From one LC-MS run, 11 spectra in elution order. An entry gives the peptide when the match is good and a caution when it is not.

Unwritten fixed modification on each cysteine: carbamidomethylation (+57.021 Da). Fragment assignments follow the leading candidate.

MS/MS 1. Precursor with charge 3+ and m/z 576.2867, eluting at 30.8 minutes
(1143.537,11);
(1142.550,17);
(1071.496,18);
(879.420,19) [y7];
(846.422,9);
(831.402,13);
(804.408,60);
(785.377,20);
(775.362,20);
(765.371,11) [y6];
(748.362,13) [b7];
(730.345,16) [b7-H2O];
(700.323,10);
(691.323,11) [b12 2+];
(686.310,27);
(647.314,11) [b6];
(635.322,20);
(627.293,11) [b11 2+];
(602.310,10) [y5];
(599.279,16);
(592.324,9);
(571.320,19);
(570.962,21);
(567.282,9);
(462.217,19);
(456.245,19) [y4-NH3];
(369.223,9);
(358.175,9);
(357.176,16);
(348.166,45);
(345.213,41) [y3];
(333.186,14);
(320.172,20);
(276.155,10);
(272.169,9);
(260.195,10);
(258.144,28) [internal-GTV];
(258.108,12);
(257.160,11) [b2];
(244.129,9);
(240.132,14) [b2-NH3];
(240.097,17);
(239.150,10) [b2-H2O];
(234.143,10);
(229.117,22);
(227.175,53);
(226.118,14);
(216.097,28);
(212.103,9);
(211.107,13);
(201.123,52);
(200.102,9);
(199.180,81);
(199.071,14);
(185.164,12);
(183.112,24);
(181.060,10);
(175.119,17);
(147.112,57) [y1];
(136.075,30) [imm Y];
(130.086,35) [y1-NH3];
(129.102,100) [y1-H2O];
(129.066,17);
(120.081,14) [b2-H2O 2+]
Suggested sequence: KQFDAGTVNYEQPTK isolated at M+1
P(correct): 99%
Runners-up: none
Calculated monoisotopic mass: 1724.8370 Da
Intensity explained: 34%
Neutral mass: 1725.838 Da (M+1 peak)

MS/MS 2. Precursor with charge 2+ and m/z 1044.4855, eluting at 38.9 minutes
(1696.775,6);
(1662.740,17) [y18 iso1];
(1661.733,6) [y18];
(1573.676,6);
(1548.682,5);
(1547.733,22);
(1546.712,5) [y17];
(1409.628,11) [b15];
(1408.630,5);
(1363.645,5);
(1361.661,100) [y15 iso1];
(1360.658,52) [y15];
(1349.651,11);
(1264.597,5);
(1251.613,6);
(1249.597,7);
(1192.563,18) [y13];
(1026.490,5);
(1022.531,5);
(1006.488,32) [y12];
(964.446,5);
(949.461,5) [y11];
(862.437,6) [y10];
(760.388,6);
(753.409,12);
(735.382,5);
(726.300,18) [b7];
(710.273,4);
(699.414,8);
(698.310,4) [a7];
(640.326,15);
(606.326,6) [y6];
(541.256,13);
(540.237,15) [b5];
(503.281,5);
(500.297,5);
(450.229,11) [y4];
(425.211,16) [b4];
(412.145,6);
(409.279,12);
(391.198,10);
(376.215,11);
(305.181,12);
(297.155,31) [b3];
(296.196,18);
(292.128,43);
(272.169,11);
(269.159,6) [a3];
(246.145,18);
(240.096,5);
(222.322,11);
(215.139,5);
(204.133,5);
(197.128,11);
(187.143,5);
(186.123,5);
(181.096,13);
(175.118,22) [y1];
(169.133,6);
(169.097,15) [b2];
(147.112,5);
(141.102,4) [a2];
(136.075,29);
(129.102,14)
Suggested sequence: PAQQDGEPAWGSGAGAGVTSSR isolated at M+2
P(correct): 90%
Runners-up: none
Calculated monoisotopic mass: 2084.9512 Da
Intensity explained: 49%
Neutral mass: 2086.956 Da (M+2 peak)

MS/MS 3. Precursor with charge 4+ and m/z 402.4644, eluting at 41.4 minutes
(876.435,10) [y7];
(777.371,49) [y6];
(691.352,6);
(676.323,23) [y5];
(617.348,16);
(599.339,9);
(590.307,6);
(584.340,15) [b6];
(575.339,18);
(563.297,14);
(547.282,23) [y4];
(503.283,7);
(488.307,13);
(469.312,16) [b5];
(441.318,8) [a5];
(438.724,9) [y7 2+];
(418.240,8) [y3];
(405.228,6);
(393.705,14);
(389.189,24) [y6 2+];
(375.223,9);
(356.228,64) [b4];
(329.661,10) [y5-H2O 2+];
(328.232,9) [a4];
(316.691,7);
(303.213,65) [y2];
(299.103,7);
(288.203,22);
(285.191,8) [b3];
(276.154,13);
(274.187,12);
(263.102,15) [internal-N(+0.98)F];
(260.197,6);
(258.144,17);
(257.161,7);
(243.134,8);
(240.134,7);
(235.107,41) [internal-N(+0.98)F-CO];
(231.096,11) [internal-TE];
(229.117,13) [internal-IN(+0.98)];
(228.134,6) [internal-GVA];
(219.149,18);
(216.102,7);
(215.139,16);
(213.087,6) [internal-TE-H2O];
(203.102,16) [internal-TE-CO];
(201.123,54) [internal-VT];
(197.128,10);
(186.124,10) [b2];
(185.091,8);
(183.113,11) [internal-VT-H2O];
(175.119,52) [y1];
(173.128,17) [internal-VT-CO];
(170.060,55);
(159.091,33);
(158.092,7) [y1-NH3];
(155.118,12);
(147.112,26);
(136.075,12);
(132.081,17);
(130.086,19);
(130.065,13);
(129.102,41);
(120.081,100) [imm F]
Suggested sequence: KGVAIN(+0.98)FVTEEDKR
P(correct): 99%
Runners-up: none
Calculated monoisotopic mass: 1605.8362 Da
Intensity explained: 58%
Neutral mass: 1605.828 Da

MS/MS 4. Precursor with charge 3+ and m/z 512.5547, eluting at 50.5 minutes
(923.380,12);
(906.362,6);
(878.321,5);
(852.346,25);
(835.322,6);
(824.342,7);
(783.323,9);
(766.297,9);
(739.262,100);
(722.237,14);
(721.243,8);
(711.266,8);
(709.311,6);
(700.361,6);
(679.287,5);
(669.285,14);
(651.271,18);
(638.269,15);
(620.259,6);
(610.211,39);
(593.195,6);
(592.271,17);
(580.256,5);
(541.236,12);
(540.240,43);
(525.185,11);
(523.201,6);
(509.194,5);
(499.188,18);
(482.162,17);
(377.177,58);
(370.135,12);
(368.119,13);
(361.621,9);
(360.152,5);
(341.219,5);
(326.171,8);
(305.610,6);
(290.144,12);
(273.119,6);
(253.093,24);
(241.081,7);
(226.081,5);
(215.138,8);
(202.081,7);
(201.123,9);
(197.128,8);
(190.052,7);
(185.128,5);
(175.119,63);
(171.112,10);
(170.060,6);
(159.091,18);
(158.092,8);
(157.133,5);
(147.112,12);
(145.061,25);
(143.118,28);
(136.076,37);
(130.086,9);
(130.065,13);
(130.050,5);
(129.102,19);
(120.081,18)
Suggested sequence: no peptide assigned
Neutral mass: 1534.642 Da

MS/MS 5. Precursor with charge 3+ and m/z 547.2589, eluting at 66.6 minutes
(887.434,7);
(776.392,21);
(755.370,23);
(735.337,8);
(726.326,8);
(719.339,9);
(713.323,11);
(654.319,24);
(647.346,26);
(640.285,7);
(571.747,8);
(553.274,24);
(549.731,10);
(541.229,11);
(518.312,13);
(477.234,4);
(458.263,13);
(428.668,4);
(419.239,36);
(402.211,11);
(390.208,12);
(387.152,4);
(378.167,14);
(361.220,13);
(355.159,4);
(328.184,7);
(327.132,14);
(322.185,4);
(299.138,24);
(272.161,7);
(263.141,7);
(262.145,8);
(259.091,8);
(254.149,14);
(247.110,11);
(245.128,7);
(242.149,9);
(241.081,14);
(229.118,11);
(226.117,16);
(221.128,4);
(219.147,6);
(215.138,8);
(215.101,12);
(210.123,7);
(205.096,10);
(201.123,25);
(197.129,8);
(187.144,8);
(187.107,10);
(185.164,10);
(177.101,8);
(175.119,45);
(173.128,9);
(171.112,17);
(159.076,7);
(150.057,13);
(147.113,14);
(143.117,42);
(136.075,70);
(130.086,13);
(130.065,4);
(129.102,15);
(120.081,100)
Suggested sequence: no reliable match
Neutral mass: 1638.755 Da

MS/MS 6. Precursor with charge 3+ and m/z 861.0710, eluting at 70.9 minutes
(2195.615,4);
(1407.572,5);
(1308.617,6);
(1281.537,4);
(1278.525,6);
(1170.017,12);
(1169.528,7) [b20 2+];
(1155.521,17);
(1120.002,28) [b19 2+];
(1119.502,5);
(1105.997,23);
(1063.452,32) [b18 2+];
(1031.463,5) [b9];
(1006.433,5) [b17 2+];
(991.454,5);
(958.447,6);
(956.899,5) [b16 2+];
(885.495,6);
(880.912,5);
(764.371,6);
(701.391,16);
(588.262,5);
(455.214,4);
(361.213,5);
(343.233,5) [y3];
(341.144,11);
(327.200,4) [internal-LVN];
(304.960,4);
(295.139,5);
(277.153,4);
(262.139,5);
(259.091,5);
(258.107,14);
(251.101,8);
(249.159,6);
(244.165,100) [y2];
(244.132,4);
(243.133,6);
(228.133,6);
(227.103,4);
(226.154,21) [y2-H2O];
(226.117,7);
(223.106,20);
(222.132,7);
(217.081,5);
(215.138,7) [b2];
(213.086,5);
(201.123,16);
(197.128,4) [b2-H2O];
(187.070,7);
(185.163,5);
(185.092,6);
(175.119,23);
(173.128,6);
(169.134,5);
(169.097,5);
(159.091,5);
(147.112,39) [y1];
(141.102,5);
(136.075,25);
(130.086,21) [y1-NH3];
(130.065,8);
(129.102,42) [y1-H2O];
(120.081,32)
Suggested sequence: LTDTERGEEEEEEETLVNIVPK, carrying a sodium ion in place of a proton (+21.982 Da) at an undetermined site
P(correct): 40%
Runners-up: anything else (prob. 60%)
Neutral mass: 2580.191 Da

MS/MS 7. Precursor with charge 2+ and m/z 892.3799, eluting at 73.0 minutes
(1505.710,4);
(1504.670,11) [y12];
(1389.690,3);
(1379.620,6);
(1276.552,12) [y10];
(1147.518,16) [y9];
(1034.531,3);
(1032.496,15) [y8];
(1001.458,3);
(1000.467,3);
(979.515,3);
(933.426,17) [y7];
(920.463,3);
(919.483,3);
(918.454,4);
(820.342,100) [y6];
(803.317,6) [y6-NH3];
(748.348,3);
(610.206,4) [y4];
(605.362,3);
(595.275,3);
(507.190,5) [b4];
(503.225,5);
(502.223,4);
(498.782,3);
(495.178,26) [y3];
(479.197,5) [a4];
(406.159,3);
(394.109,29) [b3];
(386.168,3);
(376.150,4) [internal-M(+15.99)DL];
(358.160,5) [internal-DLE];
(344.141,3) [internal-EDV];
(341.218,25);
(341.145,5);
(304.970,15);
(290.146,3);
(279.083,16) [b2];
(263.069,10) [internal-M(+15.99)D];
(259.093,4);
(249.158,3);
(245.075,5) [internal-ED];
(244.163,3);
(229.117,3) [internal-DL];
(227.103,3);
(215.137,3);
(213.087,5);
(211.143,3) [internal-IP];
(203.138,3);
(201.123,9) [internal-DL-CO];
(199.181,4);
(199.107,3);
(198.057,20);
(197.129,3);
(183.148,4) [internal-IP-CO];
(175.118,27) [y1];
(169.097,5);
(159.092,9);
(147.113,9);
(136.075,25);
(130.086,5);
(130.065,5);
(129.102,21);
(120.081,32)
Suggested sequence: MM(+15.99)DLEDVIPLDCCR isolated at M+1
P(correct): 65%
Runners-up: M(+15.99)MDLEDVIPLDCCR isolated at M+1 (prob. 35%)
The fragments leave the site open.
Neutral mass: 1782.745 Da (M+1 peak)

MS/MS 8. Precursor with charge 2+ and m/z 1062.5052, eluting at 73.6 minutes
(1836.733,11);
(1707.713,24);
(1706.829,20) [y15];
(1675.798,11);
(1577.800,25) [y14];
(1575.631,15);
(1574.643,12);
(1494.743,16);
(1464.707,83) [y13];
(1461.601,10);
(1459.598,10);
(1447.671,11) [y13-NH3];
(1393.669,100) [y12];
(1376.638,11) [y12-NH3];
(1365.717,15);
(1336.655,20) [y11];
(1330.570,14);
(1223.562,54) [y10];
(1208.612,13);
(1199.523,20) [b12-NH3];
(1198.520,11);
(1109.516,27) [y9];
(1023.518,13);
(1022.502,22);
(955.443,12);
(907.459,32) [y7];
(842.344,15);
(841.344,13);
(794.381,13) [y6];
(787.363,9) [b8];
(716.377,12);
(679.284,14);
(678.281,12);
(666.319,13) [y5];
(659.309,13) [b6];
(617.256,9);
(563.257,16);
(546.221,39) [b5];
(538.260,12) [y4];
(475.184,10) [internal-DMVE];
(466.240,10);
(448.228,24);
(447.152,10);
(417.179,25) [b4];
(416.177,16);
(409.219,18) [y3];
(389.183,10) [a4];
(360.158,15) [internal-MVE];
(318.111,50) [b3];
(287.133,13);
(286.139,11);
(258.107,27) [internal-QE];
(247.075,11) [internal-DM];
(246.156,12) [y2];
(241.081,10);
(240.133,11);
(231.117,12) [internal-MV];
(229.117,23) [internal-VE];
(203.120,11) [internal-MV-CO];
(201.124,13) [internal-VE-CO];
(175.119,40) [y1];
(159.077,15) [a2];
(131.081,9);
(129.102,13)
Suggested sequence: ADMVEIAGLNSDLQQEYAR isolated at M+1
P(correct): 99%
Runners-up: none
Calculated monoisotopic mass: 2122.0001 Da
Intensity explained: 65%
Neutral mass: 2122.996 Da (M+1 peak)

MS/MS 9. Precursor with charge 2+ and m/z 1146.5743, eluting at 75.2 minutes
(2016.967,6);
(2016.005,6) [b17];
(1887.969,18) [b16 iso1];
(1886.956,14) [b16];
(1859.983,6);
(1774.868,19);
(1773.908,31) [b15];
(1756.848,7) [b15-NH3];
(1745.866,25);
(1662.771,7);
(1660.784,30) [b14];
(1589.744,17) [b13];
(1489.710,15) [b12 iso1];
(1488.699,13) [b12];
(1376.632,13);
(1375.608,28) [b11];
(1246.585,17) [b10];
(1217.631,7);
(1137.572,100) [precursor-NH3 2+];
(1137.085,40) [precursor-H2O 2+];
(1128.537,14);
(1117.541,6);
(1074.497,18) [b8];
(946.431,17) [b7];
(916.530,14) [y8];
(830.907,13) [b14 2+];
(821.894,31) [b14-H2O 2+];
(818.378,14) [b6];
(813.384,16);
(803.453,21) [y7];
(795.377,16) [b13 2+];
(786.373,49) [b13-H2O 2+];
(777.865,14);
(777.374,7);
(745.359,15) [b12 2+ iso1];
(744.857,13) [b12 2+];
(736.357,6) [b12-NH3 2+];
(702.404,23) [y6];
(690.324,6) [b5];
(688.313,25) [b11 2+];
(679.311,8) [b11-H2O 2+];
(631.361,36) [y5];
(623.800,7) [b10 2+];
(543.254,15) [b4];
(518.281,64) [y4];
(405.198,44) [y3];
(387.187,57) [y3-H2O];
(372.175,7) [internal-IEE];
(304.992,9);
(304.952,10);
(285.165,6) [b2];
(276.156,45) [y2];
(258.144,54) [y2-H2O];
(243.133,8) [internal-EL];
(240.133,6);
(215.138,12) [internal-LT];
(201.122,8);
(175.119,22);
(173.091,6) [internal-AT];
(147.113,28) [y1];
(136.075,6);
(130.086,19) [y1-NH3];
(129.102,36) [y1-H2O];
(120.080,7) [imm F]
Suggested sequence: QREEFQQQATELTAIIEEK isolated at M+1
P(correct): 99%
Runners-up: none
Calculated monoisotopic mass: 2290.1441 Da
Intensity explained: 84%
Neutral mass: 2291.134 Da (M+1 peak)

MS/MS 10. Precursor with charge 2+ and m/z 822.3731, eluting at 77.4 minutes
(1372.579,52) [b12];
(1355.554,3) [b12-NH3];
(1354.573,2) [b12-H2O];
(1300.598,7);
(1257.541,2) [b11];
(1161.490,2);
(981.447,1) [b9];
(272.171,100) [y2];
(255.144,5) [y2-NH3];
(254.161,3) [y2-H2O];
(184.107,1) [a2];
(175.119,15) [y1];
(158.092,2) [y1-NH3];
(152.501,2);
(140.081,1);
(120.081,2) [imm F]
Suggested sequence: NPPGFAFVEFEDPR with a sodium ion in place of a proton (+21.982 Da); the site is not settled
P(correct): 40%
Runners-up: anything else (prob. 60%)
Neutral mass: 1642.732 Da

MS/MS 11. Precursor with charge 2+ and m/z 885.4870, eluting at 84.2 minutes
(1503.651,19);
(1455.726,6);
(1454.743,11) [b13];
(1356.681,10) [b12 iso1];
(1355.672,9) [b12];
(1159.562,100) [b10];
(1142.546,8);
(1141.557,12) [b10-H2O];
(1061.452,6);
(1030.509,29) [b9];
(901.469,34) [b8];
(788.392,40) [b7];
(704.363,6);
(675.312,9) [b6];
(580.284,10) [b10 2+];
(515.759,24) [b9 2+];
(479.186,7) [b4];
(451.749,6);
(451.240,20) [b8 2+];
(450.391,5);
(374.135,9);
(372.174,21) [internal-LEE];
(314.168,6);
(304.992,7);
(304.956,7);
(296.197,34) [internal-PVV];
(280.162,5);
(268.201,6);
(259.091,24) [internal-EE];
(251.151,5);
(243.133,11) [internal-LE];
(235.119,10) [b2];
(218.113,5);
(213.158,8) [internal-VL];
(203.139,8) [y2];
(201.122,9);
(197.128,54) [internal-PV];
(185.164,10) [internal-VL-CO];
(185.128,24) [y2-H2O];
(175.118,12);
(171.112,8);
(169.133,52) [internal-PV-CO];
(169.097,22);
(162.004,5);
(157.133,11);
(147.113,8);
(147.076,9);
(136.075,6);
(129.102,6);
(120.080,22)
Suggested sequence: HPDEPVLLEEPVVLAL
P(correct): 99%
Runners-up: none
Calculated monoisotopic mass: 1768.9611 Da
Intensity explained: 72%
Neutral mass: 1768.959 Da

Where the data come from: The sample was taken from Mus musculus. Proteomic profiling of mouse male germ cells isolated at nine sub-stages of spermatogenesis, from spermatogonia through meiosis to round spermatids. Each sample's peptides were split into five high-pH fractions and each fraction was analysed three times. Sample conditions: material: male germ cells; time: round spermatids; fraction: fraction 1. Proteins were digested with trypsin. Mass spectrometer Q Exactive HF, fragmentation HCD.